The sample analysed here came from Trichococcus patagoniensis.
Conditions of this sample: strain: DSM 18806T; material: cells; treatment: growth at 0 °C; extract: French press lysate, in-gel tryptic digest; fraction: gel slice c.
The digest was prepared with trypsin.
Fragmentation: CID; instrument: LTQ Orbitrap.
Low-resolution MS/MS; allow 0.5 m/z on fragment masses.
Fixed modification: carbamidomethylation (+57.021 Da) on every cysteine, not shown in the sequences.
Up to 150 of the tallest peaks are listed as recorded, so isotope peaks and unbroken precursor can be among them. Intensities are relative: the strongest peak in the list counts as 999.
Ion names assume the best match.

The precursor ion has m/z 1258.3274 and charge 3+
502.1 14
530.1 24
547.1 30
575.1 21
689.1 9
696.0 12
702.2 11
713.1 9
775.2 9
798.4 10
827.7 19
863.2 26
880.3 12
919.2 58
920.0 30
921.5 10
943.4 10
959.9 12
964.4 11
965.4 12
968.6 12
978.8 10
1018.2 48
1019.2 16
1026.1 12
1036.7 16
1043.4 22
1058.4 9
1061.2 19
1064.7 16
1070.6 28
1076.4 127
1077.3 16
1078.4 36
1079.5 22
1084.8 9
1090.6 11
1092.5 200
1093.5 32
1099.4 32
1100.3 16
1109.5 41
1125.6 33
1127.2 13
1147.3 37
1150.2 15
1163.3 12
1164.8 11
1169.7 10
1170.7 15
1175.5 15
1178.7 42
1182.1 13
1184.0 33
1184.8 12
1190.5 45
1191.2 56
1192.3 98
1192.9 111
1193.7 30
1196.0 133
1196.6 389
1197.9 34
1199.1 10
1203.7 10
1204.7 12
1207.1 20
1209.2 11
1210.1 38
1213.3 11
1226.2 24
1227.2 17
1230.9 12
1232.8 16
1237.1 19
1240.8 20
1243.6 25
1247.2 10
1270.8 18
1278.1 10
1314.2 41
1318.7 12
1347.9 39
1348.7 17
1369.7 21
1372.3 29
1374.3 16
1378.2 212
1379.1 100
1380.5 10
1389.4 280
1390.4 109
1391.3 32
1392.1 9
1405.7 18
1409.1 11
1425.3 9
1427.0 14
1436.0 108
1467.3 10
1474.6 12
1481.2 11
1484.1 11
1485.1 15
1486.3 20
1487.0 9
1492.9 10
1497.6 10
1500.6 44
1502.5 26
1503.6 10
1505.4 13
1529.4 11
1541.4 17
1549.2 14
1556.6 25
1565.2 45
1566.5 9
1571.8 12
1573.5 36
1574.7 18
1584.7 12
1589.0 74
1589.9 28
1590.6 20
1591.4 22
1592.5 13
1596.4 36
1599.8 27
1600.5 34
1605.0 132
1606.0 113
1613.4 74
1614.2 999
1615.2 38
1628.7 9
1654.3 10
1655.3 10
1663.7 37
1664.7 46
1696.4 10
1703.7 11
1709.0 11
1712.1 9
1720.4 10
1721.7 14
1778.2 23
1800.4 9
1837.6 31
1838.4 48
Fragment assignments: b5 547.1 | y5 575.1 | b9 1018.2 | b9 13C 1019.2 | y29^3 1076.4 | y9 1078.4 | y9 13C 1079.5 | y19^2 1092.5 | b22^2 1192.9 | y32^3 1196.6 | y21^2 1207.1 | y23^2 1314.2 | b25^2 1347.9 | y25^2 1378.2 | y12 1389.4 | y12 13C 1390.4 | y26^2 1436.0 | y13 1502.5 | y13 13C 1503.6 | y28^2 1565.2 | y14 1573.5 | b29^2 1599.8 | y29-H2O^2 or y29-NH3^2 1605.0 | y29^2 1614.2 | b32^2 1778.2
Ranked matches:
- ADFNVPMKDGAITNDNRIVQALPTINYLIENNAK (confidence 99%)
Formula: C165H266N46O53S
Theoretical neutral mass: 3771.9254 Da
Precursor mass error: +9.3 ppm
Matched intensity: 52%
Cleavages seen: 14 of 33
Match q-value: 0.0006
Organism: Trichococcus patagoniensis
Observed mass: 3771.960 Da
Residues the ladder does not order: A1-D2, F3-V5, M7-K8, G10-A11, I12-T13, N14-D15, N16-Q20, P23-I25, N26-I29, E30-N32, A33-K34